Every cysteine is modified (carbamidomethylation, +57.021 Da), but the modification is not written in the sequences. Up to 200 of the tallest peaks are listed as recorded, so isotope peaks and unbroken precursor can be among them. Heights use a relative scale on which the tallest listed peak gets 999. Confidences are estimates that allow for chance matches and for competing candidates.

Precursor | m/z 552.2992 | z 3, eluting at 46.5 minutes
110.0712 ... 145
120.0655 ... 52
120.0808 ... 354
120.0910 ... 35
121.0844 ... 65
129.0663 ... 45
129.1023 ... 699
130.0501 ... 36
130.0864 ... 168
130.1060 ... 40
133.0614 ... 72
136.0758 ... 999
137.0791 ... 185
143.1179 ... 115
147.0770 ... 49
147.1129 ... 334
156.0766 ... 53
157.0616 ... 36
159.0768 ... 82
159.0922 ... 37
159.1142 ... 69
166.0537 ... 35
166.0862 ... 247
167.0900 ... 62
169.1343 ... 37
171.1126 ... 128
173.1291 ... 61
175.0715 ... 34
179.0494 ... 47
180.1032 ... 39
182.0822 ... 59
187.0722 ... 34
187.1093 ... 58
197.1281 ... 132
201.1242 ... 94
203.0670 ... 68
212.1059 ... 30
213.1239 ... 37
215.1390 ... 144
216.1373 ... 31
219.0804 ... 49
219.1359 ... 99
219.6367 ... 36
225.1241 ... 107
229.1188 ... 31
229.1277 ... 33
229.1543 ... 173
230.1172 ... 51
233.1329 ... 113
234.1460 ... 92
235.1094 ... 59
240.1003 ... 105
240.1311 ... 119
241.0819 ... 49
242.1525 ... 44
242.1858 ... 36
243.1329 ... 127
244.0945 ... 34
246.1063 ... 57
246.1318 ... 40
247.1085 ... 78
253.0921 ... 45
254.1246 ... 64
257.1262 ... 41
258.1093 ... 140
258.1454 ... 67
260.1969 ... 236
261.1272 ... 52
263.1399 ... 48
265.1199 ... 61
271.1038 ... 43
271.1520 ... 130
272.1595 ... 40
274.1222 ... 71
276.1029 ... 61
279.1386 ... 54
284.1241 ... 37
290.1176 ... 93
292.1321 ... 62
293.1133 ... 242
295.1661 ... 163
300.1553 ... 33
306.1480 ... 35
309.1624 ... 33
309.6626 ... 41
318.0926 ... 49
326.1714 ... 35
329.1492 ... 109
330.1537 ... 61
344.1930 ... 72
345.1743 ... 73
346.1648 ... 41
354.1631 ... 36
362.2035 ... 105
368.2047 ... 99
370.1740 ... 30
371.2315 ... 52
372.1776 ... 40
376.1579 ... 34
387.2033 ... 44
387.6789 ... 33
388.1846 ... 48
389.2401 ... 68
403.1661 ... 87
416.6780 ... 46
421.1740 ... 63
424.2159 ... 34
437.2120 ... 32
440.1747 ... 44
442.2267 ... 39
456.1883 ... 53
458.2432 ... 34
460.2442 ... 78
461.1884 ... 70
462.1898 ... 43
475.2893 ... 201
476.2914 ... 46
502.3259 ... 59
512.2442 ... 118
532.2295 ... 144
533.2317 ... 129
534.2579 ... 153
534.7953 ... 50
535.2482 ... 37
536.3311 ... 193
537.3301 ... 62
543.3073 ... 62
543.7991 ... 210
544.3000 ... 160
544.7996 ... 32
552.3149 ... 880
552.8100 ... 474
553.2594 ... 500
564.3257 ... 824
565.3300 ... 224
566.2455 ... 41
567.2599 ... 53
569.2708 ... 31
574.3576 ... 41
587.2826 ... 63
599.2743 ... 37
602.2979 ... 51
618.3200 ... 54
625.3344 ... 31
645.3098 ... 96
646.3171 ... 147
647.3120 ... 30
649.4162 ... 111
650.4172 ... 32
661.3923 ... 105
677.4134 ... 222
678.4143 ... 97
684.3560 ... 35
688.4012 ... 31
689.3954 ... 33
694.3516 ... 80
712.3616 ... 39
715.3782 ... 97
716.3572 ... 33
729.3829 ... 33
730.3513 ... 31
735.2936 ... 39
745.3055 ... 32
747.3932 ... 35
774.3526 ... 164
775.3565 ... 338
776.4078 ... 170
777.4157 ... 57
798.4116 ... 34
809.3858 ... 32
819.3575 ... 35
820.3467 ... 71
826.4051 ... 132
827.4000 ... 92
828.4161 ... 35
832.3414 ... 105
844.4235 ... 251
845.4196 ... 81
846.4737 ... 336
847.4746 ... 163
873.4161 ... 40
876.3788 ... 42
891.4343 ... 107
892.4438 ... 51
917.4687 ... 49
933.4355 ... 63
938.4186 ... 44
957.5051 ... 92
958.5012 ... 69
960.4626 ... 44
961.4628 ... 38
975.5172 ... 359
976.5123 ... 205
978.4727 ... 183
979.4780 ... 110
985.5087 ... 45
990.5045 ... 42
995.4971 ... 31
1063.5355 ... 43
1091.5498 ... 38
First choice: NRPPVISDDSVLQSK, high
Calculated mass: 1653.8686 Da; Share of listed intensity explained: 25%; Cleavages seen: 13 of 14; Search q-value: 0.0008; Protein: Poly [ADP-ribose] polymerase (parp3, Q7ZVB0); Position in protein: 267-281; Protein's organism: Danio rerio; Neutral mass: 1653.876 Da
Marked peaks: y1-H2O 129.1023; y1-NH3 130.0864; y1-H2O M+1 130.1060; y1 147.1129; y2-H2O 216.1373; b4^2 233.1329; y2 234.1460; b2-NH3 254.1246; b2 271.1520; internal SDD 318.0926; y3-H2O 344.1930; y3-NH3 345.1743; y3 362.2035; b3 368.2047; y4 475.2893; y4 M+1 476.2914; a5 536.3311; a5 M+1 537.3301; b5 564.3257; b5 M+1 565.3300; y5 574.3576; a6 649.4162; a6 M+1 650.4172; y6 661.3923; b6 677.4134; b6 M+1 678.4143; y13-NH3^2 684.3560; y7 776.4078; y7 M+1 777.4157; y8 891.4343; y8 M+1 892.4438; y9-H2O 960.4626; y9-H2O M+1 961.4628; y9 978.4727; y9 M+1 979.4780; y10 1091.5498
Likely co-fragmented peptide: KEGTWIELK (2+, m/z 552.31): b2 258.1454; y2 260.1969; y3 389.2401; y4 502.3259; b5 602.2979; y5 688.4012; b6 715.3782; b7 844.4235; y7 846.4737; b8 957.5051; y8 975.5172

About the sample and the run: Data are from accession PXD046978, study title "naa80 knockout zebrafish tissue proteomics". The sample originates from Danio rerio. Conditions of this sample: material: gut; genotype: wild type. Digest: trypsin. The measurements used Orbitrap Exploris 480 as the mass spectrometer and HCD for fragmentation.